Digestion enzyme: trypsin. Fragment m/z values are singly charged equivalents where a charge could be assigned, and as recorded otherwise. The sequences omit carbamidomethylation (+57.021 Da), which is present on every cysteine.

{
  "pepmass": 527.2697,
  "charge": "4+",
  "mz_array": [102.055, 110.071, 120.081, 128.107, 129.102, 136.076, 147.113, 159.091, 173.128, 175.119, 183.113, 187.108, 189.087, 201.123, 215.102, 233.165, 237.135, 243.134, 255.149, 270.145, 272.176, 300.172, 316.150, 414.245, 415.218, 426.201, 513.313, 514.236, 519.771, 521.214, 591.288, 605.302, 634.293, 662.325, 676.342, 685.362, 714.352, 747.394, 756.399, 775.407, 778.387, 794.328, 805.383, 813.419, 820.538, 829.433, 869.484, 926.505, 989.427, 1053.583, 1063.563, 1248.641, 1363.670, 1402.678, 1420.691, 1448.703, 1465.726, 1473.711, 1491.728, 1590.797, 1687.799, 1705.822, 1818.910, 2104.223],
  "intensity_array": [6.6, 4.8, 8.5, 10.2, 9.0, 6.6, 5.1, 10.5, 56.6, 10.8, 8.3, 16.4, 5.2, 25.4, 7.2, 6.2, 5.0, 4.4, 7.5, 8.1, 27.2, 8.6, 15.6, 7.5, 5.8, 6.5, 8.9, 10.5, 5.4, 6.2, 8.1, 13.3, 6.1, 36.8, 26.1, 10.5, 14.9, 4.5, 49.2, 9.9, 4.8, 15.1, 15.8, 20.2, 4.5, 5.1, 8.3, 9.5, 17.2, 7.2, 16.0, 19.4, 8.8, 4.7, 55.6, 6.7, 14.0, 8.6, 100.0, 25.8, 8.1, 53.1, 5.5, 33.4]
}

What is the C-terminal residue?
R, arginine.

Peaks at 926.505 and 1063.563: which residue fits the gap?
The distance between the peaks is 137.058, which fits the residue mass of histidine (H), 137.059.

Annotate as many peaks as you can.
y1 = 175.12, y4 = 514.24, y6 = 714.35, y7 = 813.42, y8 = 926.51, y9 = 1063.56, y11 = 1248.64, y12 = 1363.67, y13 = 1420.69, y14 = 1491.73, y15 = 1590.80, y16 = 1705.82, y17 = 1818.91, b2 = 201.12, y13-H2O = 1402.68, y14-H2O = 1473.71, y16-H2O = 1687.80, b2-H2O = 183.11, b3-H2O = 270.15, a2 = 173.13, internal VS = 187.11, internal TS = 189.09, internal DV = 215.10, internal SLD = 316.15, internal SLDV = 415.22, imm H = 110.07

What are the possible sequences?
{"VTSLDVAGDGQHIVTVSHDR": "almost certain"}